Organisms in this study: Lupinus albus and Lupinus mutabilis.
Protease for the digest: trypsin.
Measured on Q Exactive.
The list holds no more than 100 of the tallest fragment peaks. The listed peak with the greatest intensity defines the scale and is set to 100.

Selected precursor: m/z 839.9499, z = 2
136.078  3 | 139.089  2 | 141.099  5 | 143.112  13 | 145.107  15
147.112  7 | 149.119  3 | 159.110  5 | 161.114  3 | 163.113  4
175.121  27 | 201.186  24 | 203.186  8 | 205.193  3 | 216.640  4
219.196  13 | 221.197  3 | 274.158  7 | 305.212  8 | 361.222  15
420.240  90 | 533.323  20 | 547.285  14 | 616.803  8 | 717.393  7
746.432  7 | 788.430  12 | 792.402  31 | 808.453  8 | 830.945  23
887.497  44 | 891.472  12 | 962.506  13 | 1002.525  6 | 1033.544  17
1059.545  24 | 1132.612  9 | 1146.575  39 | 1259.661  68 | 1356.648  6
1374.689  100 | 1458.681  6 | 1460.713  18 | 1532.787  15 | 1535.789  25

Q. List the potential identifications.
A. [iTRAQ8plex]-DVSGEVAAVGESVR
Reliability: very strong, 99%

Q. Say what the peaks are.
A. 175.121 is y1, 305.212 is whole tag, 361.222 is y3, 420.240 is b1, 547.285 is y5, 717.393 is y7, 788.430 is y8, 792.402 is b5, 830.945 is parent-H2O++, 887.497 is y9, 891.472 is b6, 962.506 is b7, 1033.544 is b8, 1132.612 is b9, 1259.661 is y13

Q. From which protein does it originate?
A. Putative NAD(P)-binding domain, polyketide synthase, enoylreductase domain-containing protein (Lalb_Chr25g0286171, A0A6A4N8L8, Lupinus albus), residues 92 to 105; the same sequence is also encoded elsewhere (other genes: 1).